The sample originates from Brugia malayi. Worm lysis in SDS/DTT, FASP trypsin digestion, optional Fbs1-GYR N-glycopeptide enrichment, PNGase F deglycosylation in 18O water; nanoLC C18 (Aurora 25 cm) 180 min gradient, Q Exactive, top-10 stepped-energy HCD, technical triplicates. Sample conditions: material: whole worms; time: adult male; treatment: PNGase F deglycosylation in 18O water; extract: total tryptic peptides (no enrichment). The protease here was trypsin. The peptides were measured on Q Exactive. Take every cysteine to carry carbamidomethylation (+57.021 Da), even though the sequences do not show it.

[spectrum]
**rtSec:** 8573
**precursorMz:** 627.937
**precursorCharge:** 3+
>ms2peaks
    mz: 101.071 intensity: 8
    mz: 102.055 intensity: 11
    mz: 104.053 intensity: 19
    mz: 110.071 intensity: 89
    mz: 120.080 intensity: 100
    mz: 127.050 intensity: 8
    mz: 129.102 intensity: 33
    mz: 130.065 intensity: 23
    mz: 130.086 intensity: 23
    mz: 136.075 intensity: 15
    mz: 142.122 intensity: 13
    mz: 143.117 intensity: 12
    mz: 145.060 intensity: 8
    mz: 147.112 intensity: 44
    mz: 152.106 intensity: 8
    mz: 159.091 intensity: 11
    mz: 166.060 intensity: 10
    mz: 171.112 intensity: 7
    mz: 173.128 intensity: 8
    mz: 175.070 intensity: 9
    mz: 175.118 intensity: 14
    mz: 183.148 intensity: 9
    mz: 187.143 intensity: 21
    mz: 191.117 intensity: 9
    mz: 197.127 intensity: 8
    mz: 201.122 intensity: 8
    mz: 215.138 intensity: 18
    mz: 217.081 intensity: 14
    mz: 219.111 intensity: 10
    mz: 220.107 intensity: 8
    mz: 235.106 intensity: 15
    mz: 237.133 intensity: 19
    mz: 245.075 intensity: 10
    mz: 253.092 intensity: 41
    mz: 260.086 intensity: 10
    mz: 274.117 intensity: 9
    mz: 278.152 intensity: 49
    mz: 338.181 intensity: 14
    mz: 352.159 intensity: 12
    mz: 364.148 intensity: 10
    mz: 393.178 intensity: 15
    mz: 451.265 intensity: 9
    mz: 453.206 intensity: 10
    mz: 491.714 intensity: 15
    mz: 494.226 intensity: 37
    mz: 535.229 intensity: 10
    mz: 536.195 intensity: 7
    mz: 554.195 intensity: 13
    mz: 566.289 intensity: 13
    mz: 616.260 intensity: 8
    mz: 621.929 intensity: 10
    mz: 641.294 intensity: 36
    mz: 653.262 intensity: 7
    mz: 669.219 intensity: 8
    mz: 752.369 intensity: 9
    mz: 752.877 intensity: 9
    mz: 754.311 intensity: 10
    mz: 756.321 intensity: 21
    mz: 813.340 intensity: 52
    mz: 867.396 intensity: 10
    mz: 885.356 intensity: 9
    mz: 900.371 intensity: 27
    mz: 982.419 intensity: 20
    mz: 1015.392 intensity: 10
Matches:
- LTVHDWN(+0.98)DSGDFTDMK - confident
Mods: deamidation on N7; Chemical formula: C81H116N20O30S; Theoretical neutral mass: 1880.7887 Da; Intensity explained: 77%; Bond coverage: 13 of 15; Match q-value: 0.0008; Observed mass: 1880.789 Da; Residues the ladder does not order: L1-T2, V3-H4
Matched peaks:
- immonium M, 104.053
- immonium H, 110.071
- immonium F, 120.080
- int(SG-H2O), 127.050
- y1-H2O, 129.102
- y1-NH3, 130.086
- int(SG), 145.060
- y1, 147.112
- immonium W, 159.091
- int(TV-CO), 173.128
- a2, 187.143
- b2-H2O, 197.127
- int(TV), 201.122
- b2, 215.138
- int(TD), 217.081
- int(VH), 237.133
- int(HD), 253.092
- int(DSG), 260.086
- y2, 278.152
- int(TVH), 338.181
- int(VHD), 352.159
- int(DFT), 364.148
- y3, 393.178
- b4, 451.265
- int(TVHD), 453.206
- b8++, 491.714
- y4, 494.226
- b9++, 535.229
- int(HDWN(+0.98)), 554.195
- b5, 566.289
- p-H2O+++, 621.929
- y5, 641.294
- b6, 752.369
- y6, 756.321
- y7, 813.340
- b7, 867.396
- y8, 900.371
- b8, 982.419
- y9, 1015.392